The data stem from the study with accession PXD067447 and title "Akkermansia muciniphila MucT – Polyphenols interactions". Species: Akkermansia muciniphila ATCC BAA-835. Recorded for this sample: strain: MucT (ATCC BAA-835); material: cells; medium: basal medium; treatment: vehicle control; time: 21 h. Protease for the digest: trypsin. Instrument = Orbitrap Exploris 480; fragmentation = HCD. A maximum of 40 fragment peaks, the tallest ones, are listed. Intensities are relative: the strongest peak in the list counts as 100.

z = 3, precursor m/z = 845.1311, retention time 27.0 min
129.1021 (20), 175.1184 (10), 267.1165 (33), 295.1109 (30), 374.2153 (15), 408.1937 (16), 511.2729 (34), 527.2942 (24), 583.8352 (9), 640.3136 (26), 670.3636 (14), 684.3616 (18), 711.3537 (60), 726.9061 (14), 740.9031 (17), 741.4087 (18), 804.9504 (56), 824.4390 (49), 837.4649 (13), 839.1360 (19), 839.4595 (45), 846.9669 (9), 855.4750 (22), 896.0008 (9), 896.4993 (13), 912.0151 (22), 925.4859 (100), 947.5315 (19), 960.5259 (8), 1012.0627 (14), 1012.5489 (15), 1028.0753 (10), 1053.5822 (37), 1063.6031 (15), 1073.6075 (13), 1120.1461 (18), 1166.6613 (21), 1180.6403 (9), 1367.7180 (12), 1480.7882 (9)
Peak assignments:
- 175.1184: y1
- 374.2153: y4
- 511.2729: y5
- 640.3136: y6
- 711.3537: y7
- 824.4390: y8
- 925.4859: y9
- 1053.5822: y10
- 527.2942: y10(2+)
- 1166.6613: y11
- 583.8352: y11(2+)
- 1028.0753: y18(2+)
- 1063.6031: y19(2+)
- 1120.1461: y20(2+)
- 295.1109: b2
- 408.1937: b3
- 1367.7180: b11
- 684.3616: b11(2+)
- 1480.7882: b12
- 740.9031: b12(2+)
- 804.9504: b13(2+)
- 855.4750: b14(2+)
- 912.0151: b15(2+)
- 947.5315: b16(2+)
- 1012.0627: b17(2+)
- 846.9669: b14-NH3(2+)
- 267.1165: a2
- 839.4595: parent-NH3(3+)
- 741.4087: b12(2+)+i
Best candidate: MYLASQRKEFILKTLAEHGAAR
Confidence: confident
Formula: C113H185N33O31S | Mass error: +3.1 ppm | Backbone bonds with an ion: 12 of 21 | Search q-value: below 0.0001 | Protein match: Transcriptional regulator, DeoR family (Amuc_0468, B2UNT6) | Location: 1-22 | Neutral mass: 2532.371 Da | Order taken from the database: M1-Y2, S5-I11, G19-A21